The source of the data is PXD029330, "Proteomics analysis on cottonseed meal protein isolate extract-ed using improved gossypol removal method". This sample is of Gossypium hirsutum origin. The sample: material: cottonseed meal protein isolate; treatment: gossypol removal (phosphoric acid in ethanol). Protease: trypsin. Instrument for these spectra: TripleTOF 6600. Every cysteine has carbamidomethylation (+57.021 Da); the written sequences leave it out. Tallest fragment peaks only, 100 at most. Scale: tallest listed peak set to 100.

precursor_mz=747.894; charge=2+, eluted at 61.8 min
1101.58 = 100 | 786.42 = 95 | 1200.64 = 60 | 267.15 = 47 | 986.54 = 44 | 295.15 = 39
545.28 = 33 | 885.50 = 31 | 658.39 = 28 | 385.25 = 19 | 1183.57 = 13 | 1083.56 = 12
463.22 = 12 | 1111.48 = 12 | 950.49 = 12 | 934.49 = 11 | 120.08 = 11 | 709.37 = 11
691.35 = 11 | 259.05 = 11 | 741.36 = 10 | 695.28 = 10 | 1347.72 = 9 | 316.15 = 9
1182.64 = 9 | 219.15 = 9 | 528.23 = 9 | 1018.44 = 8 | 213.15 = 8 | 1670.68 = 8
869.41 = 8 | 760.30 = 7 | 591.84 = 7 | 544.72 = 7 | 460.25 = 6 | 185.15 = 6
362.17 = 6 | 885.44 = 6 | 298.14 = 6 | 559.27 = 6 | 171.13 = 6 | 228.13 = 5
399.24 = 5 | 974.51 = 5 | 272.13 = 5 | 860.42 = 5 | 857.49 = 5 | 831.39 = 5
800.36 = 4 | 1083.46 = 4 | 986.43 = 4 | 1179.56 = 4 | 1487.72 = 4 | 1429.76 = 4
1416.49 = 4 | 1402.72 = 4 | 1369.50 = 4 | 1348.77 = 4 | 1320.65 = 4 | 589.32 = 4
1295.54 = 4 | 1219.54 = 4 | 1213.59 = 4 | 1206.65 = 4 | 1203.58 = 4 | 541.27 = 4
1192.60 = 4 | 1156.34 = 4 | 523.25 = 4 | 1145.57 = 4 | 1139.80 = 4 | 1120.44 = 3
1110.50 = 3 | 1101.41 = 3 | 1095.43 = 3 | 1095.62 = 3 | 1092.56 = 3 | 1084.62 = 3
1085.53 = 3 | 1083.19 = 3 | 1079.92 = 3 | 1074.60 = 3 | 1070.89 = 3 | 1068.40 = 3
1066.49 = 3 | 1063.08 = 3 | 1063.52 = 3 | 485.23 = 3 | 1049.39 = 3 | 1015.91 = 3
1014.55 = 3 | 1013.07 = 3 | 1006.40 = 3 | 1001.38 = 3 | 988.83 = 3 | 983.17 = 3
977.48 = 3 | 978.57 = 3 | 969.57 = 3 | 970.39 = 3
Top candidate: FFVDTVQLCPLR
Estimated probability: 99%
Modifications: only the fixed ones
Cleavages seen: 9 of 11
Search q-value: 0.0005
Observed mass: 1493.773 Da
Order not fixed by the main ion series: Q7-L8, P10-L11
Marked peaks: {"120.08": "F immonium", "267.15": "a2", "316.15": "internal VDT", "362.17": "internal FVD", "385.25": "y3", "463.22": "internal FVDT", "545.28": "y4", "691.35": "b6-H2O", "786.42": "y6", "885.50": "y7", "950.49": "b8", "986.54": "y8", "1083.56": "y9-H2O", "1101.58": "y9", "1182.64": "y10-H2O", "1200.64": "y10", "1320.65": "b11", "1347.72": "y11"}